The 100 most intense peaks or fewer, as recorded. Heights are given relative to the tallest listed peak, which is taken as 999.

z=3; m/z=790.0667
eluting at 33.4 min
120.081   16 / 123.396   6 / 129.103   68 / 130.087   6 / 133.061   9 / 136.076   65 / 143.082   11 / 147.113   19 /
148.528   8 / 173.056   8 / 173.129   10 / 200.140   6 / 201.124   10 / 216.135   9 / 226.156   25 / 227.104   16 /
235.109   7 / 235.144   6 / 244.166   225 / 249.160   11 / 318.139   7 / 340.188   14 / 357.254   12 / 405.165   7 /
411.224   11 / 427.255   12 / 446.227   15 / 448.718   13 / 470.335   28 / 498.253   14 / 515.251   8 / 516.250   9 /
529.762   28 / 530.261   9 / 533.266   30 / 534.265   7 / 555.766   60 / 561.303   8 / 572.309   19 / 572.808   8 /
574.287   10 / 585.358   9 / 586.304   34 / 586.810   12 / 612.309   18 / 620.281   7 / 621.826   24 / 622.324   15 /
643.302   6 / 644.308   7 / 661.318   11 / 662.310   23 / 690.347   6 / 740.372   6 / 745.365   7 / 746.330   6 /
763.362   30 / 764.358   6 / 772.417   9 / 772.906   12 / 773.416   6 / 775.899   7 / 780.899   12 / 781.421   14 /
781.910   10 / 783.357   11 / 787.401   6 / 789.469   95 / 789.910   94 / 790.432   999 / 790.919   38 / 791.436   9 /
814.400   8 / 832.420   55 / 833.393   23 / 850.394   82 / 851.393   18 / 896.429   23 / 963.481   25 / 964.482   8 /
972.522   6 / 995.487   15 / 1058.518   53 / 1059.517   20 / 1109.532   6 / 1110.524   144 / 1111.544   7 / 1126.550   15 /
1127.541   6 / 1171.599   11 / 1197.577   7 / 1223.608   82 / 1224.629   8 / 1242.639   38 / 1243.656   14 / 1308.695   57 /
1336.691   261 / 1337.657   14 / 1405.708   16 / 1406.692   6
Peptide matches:
  AAEDKFGLPEIAYISTESKQGN | firm
Elemental formula: C104H162N26O37; Mass error: +8.0 ppm; Cleavages seen: 13 of 21; Protein match: Large ribosomal subunit protein uL3 (rpl3, Q6LX10); Residues: 313-334; Organism: Methanococcus maripaludis; Neutral mass: 2367.178 Da; Order taken from the database: E3-K5, G7-L8, P9-E10, T16-E17, S18-K19, Q20-G21
Explained peaks:
120.08: immonium F
133.06: y1
136.08: immonium Y
143.08: b2
173.06: y2-NH3
318.14: y3
340.19: int(LPE)
405.17: int(STES)
411.22: int(PEIA)
446.23: int(TESK)
515.25: b5
516.25: y5-NH3
529.76: b10++
530.26: b10++ isotope
533.27: y5
534.27: y5 isotope
574.29: int(PEIAY)
586.30: b11++
586.81: b11++ isotope
621.83: b12++
622.32: b12++ isotope
644.31: b6-H2O
662.31: b6
746.33: y7-NH3
763.36: y7
764.36: y7 isotope
814.40: b8-H2O
832.42: b8
850.39: y8
851.39: y8 isotope
963.48: y9
964.48: y9 isotope
1058.52: b10
1059.52: b10 isotope
1109.53: y10-NH3
1126.55: y10
1171.60: b11
1197.58: y11
1224.63: b12-H2O
1242.64: b12
1405.71: b13
Likely also present: YRGNEYLVDLLPK, charge 2, m/z 790.43; its peaks: y1 147.11, y2 244.17, y4 470.34, y5 585.36, b5 620.28, b7 896.43, b9 1110.52, b10 1223.61, b11 1336.69

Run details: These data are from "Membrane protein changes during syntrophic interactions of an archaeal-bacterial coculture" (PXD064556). Species listed for the study: Nitratidesulfovibrio vulgaris str. Hildenborough and Methanococcus maripaludis S2. Recorded for this sample: treatment: monoculture; material: whole cells; medium: CCMA medium, anaerobic, 37 °C; time: stationary phase. Digestion of the proteins employed trypsin. The measurements used Orbitrap Exploris 480 as the mass spectrometer and HCD for fragmentation.